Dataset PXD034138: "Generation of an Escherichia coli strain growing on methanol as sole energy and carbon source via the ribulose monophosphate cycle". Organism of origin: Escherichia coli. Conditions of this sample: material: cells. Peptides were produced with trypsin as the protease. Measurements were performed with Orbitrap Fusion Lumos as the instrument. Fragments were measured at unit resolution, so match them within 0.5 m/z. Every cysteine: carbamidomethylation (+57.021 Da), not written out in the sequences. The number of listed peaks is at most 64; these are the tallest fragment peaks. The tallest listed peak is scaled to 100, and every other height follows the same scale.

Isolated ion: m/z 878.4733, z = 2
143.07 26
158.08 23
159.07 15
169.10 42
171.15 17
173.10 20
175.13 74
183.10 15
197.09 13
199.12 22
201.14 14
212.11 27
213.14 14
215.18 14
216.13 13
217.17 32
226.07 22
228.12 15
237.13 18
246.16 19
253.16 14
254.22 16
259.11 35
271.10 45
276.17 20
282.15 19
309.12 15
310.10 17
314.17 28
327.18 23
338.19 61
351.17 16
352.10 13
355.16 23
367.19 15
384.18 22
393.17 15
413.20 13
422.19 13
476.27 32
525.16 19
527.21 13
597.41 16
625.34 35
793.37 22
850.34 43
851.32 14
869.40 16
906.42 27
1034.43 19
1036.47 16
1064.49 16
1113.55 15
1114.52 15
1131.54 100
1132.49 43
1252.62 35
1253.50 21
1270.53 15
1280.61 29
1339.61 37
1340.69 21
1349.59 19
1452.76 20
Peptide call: [-17.0265]-QLLMRPAISASESITR
Probability correct: 99%
Formula: C75H130N22O24S
Error: -1.6 ppm
Share of listed intensity explained: 45%
Bond coverage: 9 of 15
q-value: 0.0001
Protein match: Histidinol dehydrogenase (hisD, Q8X8T3)
Ion assignments: y1 +R 175.13, y2 +T 276.17, y4 +SI 476.27, y8 850.34, y10 +AI 1034.43, y11 +P 1131.54, b3 +[-17.0265]-QLL 338.19, b5 +MR 625.34, b7 +PA 793.37, b8 +I 906.42, b10 +SA 1064.49, b12 +SE 1280.61, y1-NH3 158.08, y2-NH3 259.11, y11-H2O 1113.55, b13-H2O 1349.59, a2 197.09, a3 310.10, a14 1452.76, prec-H2O 2+ 869.40, y8 isotope 851.32, y11 isotope 1132.49